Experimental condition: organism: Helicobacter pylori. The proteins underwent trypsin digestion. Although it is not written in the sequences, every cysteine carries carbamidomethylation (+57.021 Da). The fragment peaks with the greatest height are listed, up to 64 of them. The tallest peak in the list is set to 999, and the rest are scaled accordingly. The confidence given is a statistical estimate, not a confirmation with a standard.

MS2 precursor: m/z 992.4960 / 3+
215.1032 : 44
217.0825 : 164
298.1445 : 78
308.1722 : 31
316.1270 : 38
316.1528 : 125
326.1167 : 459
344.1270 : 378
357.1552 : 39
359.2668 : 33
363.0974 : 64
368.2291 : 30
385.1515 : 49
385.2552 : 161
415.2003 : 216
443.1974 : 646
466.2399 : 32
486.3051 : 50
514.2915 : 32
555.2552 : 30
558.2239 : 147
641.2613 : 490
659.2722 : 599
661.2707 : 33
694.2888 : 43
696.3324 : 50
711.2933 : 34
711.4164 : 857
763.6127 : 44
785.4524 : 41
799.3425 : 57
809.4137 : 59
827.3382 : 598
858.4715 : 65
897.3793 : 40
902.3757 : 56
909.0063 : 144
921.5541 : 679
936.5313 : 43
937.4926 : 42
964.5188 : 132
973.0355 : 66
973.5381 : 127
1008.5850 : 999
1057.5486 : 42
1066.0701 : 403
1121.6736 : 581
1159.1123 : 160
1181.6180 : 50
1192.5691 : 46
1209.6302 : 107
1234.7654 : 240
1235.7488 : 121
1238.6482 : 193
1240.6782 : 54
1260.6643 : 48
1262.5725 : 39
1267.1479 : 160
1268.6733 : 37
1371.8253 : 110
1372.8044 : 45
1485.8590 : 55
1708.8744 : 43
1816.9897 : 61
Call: unassigned